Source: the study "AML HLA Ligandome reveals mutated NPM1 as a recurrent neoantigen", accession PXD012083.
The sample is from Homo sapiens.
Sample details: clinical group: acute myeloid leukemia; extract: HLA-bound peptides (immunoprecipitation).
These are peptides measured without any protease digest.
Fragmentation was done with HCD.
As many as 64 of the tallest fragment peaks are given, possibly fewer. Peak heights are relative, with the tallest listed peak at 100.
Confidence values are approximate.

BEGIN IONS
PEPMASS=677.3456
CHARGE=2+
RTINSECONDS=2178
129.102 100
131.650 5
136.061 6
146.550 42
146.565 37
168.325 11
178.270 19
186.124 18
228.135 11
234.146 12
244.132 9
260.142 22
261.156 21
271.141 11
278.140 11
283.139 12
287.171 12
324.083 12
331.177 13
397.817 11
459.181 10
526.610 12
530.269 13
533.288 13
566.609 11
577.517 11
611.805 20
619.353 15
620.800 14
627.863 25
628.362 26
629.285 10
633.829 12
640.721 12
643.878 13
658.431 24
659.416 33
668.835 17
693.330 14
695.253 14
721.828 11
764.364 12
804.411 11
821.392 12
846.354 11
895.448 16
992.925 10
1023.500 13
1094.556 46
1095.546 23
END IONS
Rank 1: MKAQAYQTGKDI
Assignment confidence: high, 99%
Modifications: none | Molecular formula: C58H96N16O19S | Calculated mass: 1352.6758 Da | Error: +0.6 ppm | Matched intensity: 24% | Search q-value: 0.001 | Protein: Endoplasmin (HSP90B1, P14625) | Protein positions: 662-673 | Observed mass: 1352.677 Da
Peak annotations: y5 533.29; y8 895.45; y9 1023.50; y10 1094.56; b2 260.14; b3 331.18; b5 530.27; b6 693.33; b7 821.39; b11(2+) 611.81; prec-NH3(2+) 668.84; int TGK 287.17